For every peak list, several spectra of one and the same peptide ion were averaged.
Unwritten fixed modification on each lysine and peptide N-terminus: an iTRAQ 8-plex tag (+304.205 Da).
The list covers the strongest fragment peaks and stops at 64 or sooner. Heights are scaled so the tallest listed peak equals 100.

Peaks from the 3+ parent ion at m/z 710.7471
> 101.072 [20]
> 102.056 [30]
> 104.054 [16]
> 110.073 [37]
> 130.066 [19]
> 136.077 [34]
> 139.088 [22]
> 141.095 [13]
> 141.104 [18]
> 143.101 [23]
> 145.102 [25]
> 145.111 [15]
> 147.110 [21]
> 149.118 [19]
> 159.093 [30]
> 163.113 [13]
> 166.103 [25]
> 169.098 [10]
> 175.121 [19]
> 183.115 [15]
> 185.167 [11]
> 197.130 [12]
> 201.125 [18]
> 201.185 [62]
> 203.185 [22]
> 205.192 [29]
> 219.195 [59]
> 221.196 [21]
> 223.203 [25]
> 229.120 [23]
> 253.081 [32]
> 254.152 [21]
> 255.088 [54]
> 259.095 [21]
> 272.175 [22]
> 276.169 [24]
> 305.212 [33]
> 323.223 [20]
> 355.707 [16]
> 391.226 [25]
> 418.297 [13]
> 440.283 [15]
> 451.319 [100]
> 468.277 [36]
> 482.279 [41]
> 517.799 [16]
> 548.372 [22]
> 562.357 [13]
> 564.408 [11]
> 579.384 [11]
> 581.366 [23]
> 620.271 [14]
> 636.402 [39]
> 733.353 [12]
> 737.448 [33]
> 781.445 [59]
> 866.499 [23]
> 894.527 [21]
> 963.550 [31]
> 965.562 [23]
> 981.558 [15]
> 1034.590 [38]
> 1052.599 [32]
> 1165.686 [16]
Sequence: YIEALSAIVETGQK
Conf.: 0.99
Modified residues: only the fixed ones; Monoisotopic mass: 2129.2193 Da; Explained intensity: 40%; Bonds covered: 12 of 13
What each peak is:
> 101.072 [20] (imm(Q))
> 102.056 [30] (imm(E))
> 104.054 [16] (none)
> 110.073 [37] (none)
> 130.066 [19] (none)
> 136.077 [34] (imm(Y))
> 139.088 [22] (none)
> 141.095 [13] (none)
> 141.104 [18] (none)
> 143.101 [23] (none)
> 145.102 [25] (none)
> 145.111 [15] (none)
> 147.110 [21] (none)
> 149.118 [19] (none)
> 159.093 [30] (none)
> 163.113 [13] (none)
> 166.103 [25] (none)
> 169.098 [10] (none)
> 175.121 [19] (none)
> 183.115 [15] (none)
> 185.167 [11] (none)
> 197.130 [12] (none)
> 201.125 [18] (none)
> 201.185 [62] (none)
> 203.185 [22] (none)
> 205.192 [29] (none)
> 219.195 [59] (none)
> 221.196 [21] (none)
> 223.203 [25] (none)
> 229.120 [23] (none)
> 253.081 [32] (none)
> 254.152 [21] (none)
> 255.088 [54] (none)
> 259.095 [21] (none)
> 272.175 [22] (none)
> 276.169 [24] (none)
> 305.212 [33] (cleaved tag)
> 323.223 [20] (none)
> 355.707 [16] (none)
> 391.226 [25] (none)
> 418.297 [13] (none)
> 440.283 [15] (a(1))
> 451.319 [100] (y(1))
> 468.277 [36] (b(1))
> 482.279 [41] (none)
> 517.799 [16] (none)
> 548.372 [22] (none)
> 562.357 [13] (y(2)-NH3)
> 564.408 [11] (none)
> 579.384 [11] (y(2))
> 581.366 [23] (b(2))
> 620.271 [14] (none)
> 636.402 [39] (y(3))
> 733.353 [12] (none)
> 737.448 [33] (y(4))
> 781.445 [59] (b(4))
> 866.499 [23] (y(5))
> 894.527 [21] (b(5))
> 963.550 [31] (b(6)-H2O)
> 965.562 [23] (y(6))
> 981.558 [15] (b(6))
> 1034.590 [38] (b(7)-H2O)
> 1052.599 [32] (b(7))
> 1165.686 [16] (b(8))

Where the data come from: Material from Escherichia coli was analysed. How were the ions fragmented? By HCD.